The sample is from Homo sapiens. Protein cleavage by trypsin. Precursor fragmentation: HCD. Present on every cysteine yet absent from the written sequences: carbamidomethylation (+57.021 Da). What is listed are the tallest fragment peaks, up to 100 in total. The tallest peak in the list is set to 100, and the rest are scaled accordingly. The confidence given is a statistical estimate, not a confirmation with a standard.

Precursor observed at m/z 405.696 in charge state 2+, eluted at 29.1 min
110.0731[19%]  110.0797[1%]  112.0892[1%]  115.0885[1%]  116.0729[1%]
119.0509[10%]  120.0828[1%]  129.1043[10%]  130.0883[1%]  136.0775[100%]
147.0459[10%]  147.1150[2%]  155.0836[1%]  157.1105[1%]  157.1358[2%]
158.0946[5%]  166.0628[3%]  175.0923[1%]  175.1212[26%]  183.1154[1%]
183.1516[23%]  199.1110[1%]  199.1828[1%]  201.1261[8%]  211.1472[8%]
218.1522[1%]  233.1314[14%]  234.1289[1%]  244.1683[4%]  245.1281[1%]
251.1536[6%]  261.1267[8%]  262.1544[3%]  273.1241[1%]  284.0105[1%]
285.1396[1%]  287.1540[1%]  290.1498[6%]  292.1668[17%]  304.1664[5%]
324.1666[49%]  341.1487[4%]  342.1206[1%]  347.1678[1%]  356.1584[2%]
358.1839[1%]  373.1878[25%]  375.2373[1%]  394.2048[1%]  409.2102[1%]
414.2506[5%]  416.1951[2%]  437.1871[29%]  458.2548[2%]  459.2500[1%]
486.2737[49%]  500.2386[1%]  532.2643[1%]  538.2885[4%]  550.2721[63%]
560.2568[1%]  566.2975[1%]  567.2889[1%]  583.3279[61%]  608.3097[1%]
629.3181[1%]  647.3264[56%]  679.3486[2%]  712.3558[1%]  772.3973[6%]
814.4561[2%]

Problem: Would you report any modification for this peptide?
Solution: Yes, specifically oxidation on M4.

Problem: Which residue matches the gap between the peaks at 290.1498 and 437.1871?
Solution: The residue matching the gap of 147.0373 is methionine (M) with oxidation, residue mass 147.0354.

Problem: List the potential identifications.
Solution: YPLM(+15.99)DR
Match confidence: 99%

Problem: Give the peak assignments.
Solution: 112.0892 = imm R-NH3, 136.0775 = imm Y, 157.1105 = y1-H2O, 158.0946 = y1-NH3, 175.1212 = y1, 183.1516 = PL-CO internal, 211.1472 = PL internal, 233.1314 = a2, 261.1267 = b2, 273.1241 = y2-NH3, 290.1498 = y2, 292.1668 = y5-CH4SO++, 324.1666 = y5++, 358.1839 = PLM(+15.99) internal, 373.1878 = y3-CH4SO, 437.1871 = y3, 486.2737 = y4-CH4SO, 532.2643 = y4-H2O, 550.2721 = y4, 583.3279 = y5-CH4SO, 629.3181 = y5-H2O, 647.3264 = y5

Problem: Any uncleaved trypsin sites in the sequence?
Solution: Missed sites: 0.

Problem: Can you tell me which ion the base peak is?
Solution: Ion imm Y is the peak at m/z 136.0775: the immonium ion of tyrosine.